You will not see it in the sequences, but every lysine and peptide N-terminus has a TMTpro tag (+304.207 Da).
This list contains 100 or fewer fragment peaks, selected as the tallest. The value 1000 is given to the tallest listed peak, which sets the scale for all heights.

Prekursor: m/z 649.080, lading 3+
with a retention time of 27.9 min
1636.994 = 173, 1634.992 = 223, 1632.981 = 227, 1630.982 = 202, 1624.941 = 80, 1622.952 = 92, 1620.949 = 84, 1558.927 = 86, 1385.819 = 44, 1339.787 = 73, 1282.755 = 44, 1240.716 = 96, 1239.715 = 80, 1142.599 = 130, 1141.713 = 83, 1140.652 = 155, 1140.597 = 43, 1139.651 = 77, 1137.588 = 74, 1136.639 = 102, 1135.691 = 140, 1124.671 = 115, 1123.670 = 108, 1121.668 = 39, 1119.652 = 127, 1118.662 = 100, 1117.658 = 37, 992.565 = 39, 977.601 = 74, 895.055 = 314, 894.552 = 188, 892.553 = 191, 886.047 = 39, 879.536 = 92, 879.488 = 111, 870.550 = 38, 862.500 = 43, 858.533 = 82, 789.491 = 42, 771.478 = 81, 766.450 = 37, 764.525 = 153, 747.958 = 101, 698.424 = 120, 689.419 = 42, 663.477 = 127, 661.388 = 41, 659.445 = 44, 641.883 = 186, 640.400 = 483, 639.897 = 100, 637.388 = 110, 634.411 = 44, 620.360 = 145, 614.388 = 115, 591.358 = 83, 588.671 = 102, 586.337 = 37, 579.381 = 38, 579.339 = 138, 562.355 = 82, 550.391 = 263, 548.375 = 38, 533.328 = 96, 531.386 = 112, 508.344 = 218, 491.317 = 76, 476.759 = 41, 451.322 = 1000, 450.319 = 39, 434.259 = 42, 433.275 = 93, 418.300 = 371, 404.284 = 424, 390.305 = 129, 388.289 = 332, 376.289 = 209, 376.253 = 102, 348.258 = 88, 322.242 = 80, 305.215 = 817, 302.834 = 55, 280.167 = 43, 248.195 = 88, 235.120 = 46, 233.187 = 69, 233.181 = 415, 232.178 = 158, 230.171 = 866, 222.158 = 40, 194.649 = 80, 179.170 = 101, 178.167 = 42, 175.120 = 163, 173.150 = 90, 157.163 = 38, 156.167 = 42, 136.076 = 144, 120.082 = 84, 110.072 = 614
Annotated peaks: whole tag (305.215) | a1 (376.289) | b1 (404.284) | y1 (451.322) | b2 (491.317) | y2 (550.391) | b5(2+) (591.358) | b3 (620.360) | b6(2+) (641.883) | y3 (663.477) | b7-H2O(2+) (689.419) | b7(2+) (698.424) | b8(2+) (747.958) | y4 (764.525) | y8(2+) (771.478) | b6 (1282.755)
Call: VSEKETIVK
Probability: 99%
Could also be: none
Formula: C69[13C]21H156N14[15N]6O25
Matched intensity: 27%
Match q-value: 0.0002
Protein match: Protein DOP1A (Dop1a, Q8BL99)
Species: Mus musculus
Measured neutral mass: 1944.218 Da
Residues the ladder does not order: K4-E5

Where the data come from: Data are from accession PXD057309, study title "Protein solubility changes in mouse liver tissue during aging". The biological material was derived from Mus musculus. Sample conditions: run type: fraction series; material: liver; fraction: 48. Protease used: trypsin. Note that the data were acquired on Orbitrap Exploris 480 with HCD fragmentation.